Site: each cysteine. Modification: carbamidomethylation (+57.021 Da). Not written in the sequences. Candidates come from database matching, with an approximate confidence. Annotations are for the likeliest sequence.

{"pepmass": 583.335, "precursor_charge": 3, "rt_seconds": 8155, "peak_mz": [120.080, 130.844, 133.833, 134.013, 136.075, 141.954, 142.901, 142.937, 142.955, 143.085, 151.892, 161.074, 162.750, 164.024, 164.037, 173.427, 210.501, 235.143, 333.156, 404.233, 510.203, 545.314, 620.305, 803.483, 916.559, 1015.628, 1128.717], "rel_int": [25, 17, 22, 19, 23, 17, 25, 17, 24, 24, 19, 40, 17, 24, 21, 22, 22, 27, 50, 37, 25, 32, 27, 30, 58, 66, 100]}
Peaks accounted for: 803.483 -> y6, 916.559 -> y7, 1015.628 -> y8, 1128.717 -> y9, 161.074 -> a2, 333.156 -> internal GGAF, 120.080 -> immonium F, 136.075 -> immonium Y
Match: GMGGAFVLVLYDEIK[+4.0251]K[+4.0251]
Probability correct: 0.45
Other candidates: GMGGAFVLVLYDELK[+4.0251]K[+4.0251] (confidence 0.45)
Leucine and isoleucine cannot be told apart here.

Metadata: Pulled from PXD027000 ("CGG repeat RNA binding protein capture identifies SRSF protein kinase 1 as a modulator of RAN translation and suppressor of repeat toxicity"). The specimen is from Homo sapiens. Conditions of this sample: strain: HEK293T; material: cells; extract: FLAG pull-down of PP7-tagged RNA. Cleavage enzyme: trypsin. Fragmentation: HCD; instrument: Orbitrap Fusion.